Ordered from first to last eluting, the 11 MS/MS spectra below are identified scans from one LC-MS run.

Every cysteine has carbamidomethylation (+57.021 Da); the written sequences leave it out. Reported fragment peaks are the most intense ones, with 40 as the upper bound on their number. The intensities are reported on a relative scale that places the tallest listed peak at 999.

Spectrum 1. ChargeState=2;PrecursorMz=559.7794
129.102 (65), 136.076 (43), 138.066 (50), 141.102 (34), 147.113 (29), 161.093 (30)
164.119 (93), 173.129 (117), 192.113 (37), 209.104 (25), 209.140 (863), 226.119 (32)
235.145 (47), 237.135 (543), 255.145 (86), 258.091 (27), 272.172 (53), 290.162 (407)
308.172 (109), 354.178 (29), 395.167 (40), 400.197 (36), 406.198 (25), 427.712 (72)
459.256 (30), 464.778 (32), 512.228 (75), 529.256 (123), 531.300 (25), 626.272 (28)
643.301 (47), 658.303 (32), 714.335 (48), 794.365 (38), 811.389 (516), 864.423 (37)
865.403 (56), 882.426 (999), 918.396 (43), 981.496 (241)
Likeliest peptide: HVAPANPCPR (prob. 0.99)
Modifications: only the fixed ones
Bond coverage: 7 of 9
Protein match: Rho GTPase-activating protein 30 (ARHGAP30, Q7Z6I6)
Organism: Homo sapiens
Peak annotations: 272.172 [y2+]; 529.256 [y4+]; 643.301 [y5+]; 714.335 [y6+]; 811.389 [y7+]; 406.198 [y7++]; 882.426 [y8+]; 981.496 [y9+]; 237.135 [b2+]; 308.172 [b3+]; 255.145 [y2-NH3+]; 512.228 [y4-NH3+]; 626.272 [y5-NH3+]; 794.365 [y7-NH3+]; 865.403 [y8-NH3+]; 290.162 [b3-H2O+]; 209.140 [a2+]; 258.091 [internal PC]; 354.178 [internal APAN]

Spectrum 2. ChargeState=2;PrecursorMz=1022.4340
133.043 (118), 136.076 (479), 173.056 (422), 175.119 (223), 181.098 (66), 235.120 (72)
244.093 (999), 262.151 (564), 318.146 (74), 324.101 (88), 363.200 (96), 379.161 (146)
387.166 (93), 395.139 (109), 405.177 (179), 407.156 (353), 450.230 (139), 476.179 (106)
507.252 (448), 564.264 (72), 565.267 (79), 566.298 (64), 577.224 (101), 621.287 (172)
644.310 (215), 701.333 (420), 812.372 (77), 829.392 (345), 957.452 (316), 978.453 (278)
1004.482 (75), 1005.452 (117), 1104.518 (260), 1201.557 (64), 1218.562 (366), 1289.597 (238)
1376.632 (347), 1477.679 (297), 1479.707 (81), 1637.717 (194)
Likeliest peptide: [Carbamyl]-EAYCTSANFQQGHGSSTR (prob. 0.99)
Modifications: carbamylation on the N-terminus
Bond coverage: 16 of 17
Protein match: Rho guanine nucleotide exchange factor 6 (ARHGEF6, Q15052)
Organism: Homo sapiens
Peak annotations: 175.119 [y1+]; 363.200 [y3+]; 450.230 [y4+]; 507.252 [y5+]; 644.310 [y6+]; 701.333 [y7+]; 829.392 [y8+]; 957.452 [y9+]; 1104.518 [y10+]; 1218.562 [y11+]; 1289.597 [y12+]; 1376.632 [y13+]; 1477.679 [y14+]; 1637.717 [y15+]; 173.056 [b1+]; 244.093 [b2+]; 407.156 [b3+]; 812.372 [y8-NH3+]; 379.161 [a3+]; 324.101 [internal YC]; 395.139 [internal AYC]; 133.043 [immonium C(cam)]; 136.076 [immonium Y]

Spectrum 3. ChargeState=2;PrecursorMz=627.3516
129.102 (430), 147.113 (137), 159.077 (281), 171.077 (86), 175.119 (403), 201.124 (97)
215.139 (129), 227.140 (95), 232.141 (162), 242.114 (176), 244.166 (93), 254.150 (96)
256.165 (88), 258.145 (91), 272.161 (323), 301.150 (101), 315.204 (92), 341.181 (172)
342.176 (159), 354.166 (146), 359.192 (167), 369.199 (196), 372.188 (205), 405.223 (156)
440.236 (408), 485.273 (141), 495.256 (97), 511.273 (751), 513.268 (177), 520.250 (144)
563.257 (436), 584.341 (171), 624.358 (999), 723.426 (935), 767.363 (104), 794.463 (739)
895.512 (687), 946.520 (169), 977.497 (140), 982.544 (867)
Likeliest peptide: TGLSTAVLAAHGR (prob. 0.99)
Modifications: none
Bond coverage: 11 of 12
Protein match: Three-prime repair exonuclease 1 (TREX1, Q9NSU2)
Organism: Homo sapiens
Peak annotations: 175.119 [y1+]; 232.141 [y2+]; 369.199 [y3+]; 440.236 [y4+]; 511.273 [y5+]; 624.358 [y6+]; 723.426 [y7+]; 794.463 [y8+]; 895.512 [y9+]; 982.544 [y10+]; 159.077 [b2+]; 272.161 [b3+]; 359.192 [b4+]; 254.150 [b3-H2O+]; 341.181 [b4-H2O+]; 513.268 [b6-H2O+]; 244.166 [a3+]; 201.124 [internal LS]; 256.165 [internal LAA]; 258.145 [internal GLS]

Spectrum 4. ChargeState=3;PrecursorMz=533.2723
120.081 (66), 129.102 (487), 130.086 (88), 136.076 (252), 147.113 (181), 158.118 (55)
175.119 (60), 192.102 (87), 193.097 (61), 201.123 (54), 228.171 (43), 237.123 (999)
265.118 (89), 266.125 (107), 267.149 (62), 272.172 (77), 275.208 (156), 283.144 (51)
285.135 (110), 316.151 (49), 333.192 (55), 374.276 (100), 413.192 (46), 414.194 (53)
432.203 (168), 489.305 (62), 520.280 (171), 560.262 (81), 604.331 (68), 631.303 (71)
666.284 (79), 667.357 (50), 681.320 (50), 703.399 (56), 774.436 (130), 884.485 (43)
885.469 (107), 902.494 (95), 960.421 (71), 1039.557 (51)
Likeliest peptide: TYFFHQAVDDVKK (prob. 0.99)
Modifications: none
Bond coverage: 10 of 12
Protein match: Sorting nexin-27 (SNX27, Q96L92)
Organism: Homo sapiens
Peak annotations: 147.113 [y1+]; 275.208 [y2+]; 374.276 [y3+]; 489.305 [y4+]; 604.331 [y5+]; 703.399 [y6+]; 774.436 [y7+]; 902.494 [y8+]; 1039.557 [y9+]; 520.280 [y9++]; 265.118 [b2+]; 129.102 [y1-H2O+]; 130.086 [y1-NH3+]; 884.485 [y8-H2O+]; 885.469 [y8-NH3+]; 237.123 [a2+]; 228.171 [internal VK]; 266.125 [internal HQ]; 285.135 [internal FH]; 413.192 [internal FHQ]; 432.203 [internal FFH]; 560.262 [internal FFHQ]; 120.081 [immonium F]; 136.076 [immonium Y]

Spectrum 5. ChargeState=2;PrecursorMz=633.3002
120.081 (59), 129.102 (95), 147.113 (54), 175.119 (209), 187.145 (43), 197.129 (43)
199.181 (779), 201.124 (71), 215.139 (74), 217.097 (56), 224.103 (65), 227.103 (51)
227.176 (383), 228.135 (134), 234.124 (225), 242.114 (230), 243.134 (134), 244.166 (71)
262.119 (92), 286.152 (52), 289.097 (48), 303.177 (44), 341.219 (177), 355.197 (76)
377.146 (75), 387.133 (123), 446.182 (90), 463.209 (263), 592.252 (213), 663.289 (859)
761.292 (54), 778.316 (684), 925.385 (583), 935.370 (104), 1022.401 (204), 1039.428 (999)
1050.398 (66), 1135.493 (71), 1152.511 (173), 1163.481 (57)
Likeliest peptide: ILNFDAECQR (prob. 0.99)
Modifications: only the fixed ones
Bond coverage: 9 of 9
Protein match: WD repeat-containing protein 91 (WDR91, A4D1P6)
Organism: Homo sapiens
Peak annotations: 175.119 [y1+]; 303.177 [y2+]; 463.209 [y3+]; 592.252 [y4+]; 663.289 [y5+]; 778.316 [y6+]; 925.385 [y7+]; 1039.428 [y8+]; 1152.511 [y9+]; 227.176 [b2+]; 341.219 [b3+]; 286.152 [y2-NH3+]; 446.182 [y3-NH3+]; 761.292 [y6-NH3+]; 1022.401 [y8-NH3+]; 1135.493 [y9-NH3+]; 199.181 [a2+]; 228.135 [internal LN]; 234.124 [internal NF-CO]; 262.119 [internal NF]; 289.097 [internal CQ]; 377.146 [internal NFD]; 120.081 [immonium F]

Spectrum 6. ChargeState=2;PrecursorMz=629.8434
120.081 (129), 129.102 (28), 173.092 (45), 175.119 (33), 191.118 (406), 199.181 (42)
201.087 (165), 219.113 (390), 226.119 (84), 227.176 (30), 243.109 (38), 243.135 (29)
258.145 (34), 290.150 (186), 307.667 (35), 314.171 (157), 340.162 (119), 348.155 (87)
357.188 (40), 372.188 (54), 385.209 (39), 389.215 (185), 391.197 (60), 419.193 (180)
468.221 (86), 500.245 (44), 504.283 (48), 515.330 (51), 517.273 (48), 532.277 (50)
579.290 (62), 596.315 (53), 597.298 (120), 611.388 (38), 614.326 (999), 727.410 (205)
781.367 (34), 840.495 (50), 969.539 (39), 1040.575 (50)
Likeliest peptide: AFAEIIPQNQK (prob. 0.99)
Modifications: none
Bond coverage: 7 of 10
Protein match: ATP synthase peripheral stalk subunit d, mitochondrial (ATP5PD, O75947)
Organism: Homo sapiens
Peak annotations: 389.215 [y3+]; 517.273 [y4+]; 614.326 [y5+]; 307.667 [y5++]; 727.410 [y6+]; 840.495 [y7+]; 969.539 [y8+]; 1040.575 [y9+]; 219.113 [b2+]; 290.150 [b3+]; 419.193 [b4+]; 532.277 [b5+]; 129.102 [y1-H2O+]; 258.145 [y2-NH3+]; 372.188 [y3-NH3+]; 500.245 [y4-NH3+]; 597.298 [y5-NH3+]; 191.118 [a2+]; 391.197 [a4+]; 504.283 [a5+]; 173.092 [internal AE-CO]; 199.181 [internal II-CO]; 201.087 [internal AE]; 226.119 [internal PQ]; 227.176 [internal II]; 243.109 [internal QN]; 243.135 [internal EI]; 314.171 [internal AEI]; 340.162 [internal PQN]; 348.155 [internal FAE]; 468.221 [internal PQNQ]; 120.081 [immonium F]

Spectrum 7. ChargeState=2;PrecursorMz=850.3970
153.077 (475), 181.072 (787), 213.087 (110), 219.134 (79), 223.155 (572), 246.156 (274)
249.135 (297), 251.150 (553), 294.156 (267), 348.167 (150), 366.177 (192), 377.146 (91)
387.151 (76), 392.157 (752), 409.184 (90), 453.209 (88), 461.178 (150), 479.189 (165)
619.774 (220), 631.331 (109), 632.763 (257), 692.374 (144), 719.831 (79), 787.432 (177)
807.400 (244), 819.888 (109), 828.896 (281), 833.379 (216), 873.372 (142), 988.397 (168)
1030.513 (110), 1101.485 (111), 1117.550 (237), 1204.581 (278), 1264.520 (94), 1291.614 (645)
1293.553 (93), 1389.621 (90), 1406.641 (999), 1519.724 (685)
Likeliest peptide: [Carbamyl]-HLDSSSNERPDISSI (prob. 0.99)
Modifications: carbamylation on the N-terminus
Bond coverage: 9 of 14
Protein match: Cytosolic purine 5'-nucleotidase (NT5C2, P49902)
Organism: Homo sapiens
Peak annotations: 219.134 [y2+]; 631.331 [y6+]; 787.432 [y7+]; 1030.513 [y9+]; 1117.550 [y10+]; 1204.581 [y11+]; 1291.614 [y12+]; 1406.641 [y13+]; 1519.724 [y14+]; 181.072 [b1+]; 294.156 [b2+]; 409.184 [b3+]; 1389.621 [y13-NH3+]; 1264.520 [b11-NH3+]; 632.763 [b11-NH3++]; 153.077 [a1+]; 213.087 [internal PD]

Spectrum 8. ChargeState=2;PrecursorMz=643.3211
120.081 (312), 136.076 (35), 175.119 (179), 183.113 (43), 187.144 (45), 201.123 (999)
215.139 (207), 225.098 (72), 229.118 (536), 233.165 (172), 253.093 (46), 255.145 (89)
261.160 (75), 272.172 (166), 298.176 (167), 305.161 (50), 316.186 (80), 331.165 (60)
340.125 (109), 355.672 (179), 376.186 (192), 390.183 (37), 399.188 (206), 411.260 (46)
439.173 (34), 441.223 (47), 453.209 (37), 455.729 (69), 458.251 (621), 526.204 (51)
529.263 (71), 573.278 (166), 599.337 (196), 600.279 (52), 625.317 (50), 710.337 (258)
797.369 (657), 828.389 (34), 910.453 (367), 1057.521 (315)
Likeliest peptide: DIFLSHDWPR (prob. 0.99)
Modifications: none
Bond coverage: 8 of 9
Protein match: Lariat debranching enzyme (DBR1, Q9UK59)
Organism: Homo sapiens
Peak annotations: 175.119 [y1+]; 272.172 [y2+]; 458.251 [y3+]; 573.278 [y4+]; 710.337 [y5+]; 355.672 [y5++]; 797.369 [y6+]; 399.188 [y6++]; 910.453 [y7+]; 455.729 [y7++]; 1057.521 [y8+]; 529.263 [y8++]; 229.118 [b2+]; 376.186 [b3+]; 828.389 [b7+]; 255.145 [y2-NH3+]; 441.223 [y3-NH3+]; 390.183 [y6-H2O++]; 201.123 [a2+]; 225.098 [internal SH]; 233.165 [internal IF-CO]; 253.093 [internal HD]; 261.160 [internal IF]; 340.125 [internal SHD]; 439.173 [internal HDW]; 453.209 [internal LSHD]; 526.204 [internal SHDW]; 120.081 [immonium F]

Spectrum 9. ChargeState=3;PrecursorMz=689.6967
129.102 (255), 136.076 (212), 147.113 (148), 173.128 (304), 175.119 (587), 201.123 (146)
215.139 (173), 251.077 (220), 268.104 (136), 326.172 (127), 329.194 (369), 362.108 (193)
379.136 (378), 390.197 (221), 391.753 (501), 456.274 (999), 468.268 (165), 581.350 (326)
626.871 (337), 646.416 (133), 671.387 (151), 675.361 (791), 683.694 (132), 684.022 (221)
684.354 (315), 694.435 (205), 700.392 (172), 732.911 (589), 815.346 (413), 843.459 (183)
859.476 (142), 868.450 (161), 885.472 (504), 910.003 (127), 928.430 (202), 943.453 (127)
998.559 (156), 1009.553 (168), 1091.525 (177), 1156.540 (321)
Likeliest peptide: [Carbamyl]-GMTNRPDLIDEALLRPGR (prob. 0.90)
Modifications: carbamylation on the N-terminus
Bond coverage: 7 of 17
Protein match: Vesicle-fusing ATPase (NSF, P46459)
Organism: Homo sapiens
Peak annotations: 175.119 [y1+]; 329.194 [y3+]; 391.753 [y7++]; 456.274 [y8++]; 626.871 [y11++]; 732.911 [y13++]; 815.346 [b7+]; 928.430 [b8+]; 1156.540 [b10+]; 468.268 [y4-NH3+]; 581.350 [y5-NH3+]; 694.435 [y6-NH3+]; 859.476 [y15-NH3++]; 683.694 [precursor-H2O+++]; 684.022 [precursor-NH3+++]; 326.172 [internal PDL]; 684.354 [precursor-NH3+++ isotope]

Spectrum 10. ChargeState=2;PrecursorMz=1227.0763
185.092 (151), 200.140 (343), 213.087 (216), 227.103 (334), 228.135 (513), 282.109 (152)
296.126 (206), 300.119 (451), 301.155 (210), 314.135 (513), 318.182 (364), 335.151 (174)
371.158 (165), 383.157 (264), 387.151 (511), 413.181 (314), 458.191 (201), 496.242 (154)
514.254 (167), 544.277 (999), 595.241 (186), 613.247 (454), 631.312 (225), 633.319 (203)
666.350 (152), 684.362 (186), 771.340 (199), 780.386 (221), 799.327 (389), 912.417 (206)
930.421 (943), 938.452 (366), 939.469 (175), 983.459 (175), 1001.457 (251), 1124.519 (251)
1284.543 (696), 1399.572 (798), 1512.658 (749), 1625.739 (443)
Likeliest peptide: NISPDTSLLLDCGEGTFGQLCR (prob. 0.90)
Modifications: only the fixed ones
Bond coverage: 10 of 21
Protein match: Zinc phosphodiesterase ELAC protein 2 (ELAC2, Q9BQ52)
Organism: Homo sapiens
Peak annotations: 335.151 [y2+]; 633.319 [y5+]; 780.386 [y6+]; 938.452 [y8+]; 1124.519 [y10+]; 1284.543 [y11+]; 1399.572 [y12+]; 1512.658 [y13+]; 1625.739 [y14+]; 228.135 [b2+]; 200.140 [a2+]; 282.109 [internal SPD-H2O]; 296.126 [internal PDT-H2O]; 300.119 [internal SPD]; 314.135 [internal PDT]; 514.254 [internal PDTSL]

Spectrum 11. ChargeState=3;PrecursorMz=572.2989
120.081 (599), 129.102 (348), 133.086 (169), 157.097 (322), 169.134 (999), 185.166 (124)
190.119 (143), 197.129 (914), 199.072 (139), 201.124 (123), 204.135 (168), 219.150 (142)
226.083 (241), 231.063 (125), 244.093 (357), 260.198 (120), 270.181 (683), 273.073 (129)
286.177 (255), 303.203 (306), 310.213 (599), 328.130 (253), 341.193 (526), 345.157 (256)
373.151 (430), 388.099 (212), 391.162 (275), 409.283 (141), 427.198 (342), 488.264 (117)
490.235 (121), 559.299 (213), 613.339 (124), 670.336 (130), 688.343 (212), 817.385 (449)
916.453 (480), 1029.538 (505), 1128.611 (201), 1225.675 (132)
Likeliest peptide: ENFVPVLVEEAFHGK (prob. 0.99)
Modifications: none
Bond coverage: 12 of 14
Protein match: Protein flightless-1 homolog (FLII, Q13045)
Organism: Homo sapiens
Peak annotations: 204.135 [y2+]; 341.193 [y3+]; 488.264 [y4+]; 559.299 [y5+]; 688.343 [y6+]; 817.385 [y7+]; 916.453 [y8+]; 1029.538 [y9+]; 1128.611 [y10+]; 613.339 [y11++]; 244.093 [b2+]; 391.162 [b3+]; 490.235 [b4+]; 129.102 [y1-H2O+]; 670.336 [y6-H2O+]; 226.083 [b2-H2O+]; 373.151 [b3-H2O+]; 169.134 [internal VP-CO]; 197.129 [internal VP]; 310.213 [internal PVL]; 409.283 [internal VPVL]; 120.081 [immonium F]

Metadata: Biological source: Homo sapiens. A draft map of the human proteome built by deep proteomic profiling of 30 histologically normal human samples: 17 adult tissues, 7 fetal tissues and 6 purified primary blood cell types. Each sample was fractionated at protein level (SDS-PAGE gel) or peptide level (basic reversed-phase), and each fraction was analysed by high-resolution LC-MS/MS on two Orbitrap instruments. Experimental condition: clinical group: histologically normal; time: adult; material: monocytes; extract: basic reversed-phase peptide fractionation; method: basic reversed-phase fractionation, LTQ Orbitrap Elite; fraction: 27. Fragmented by HCD.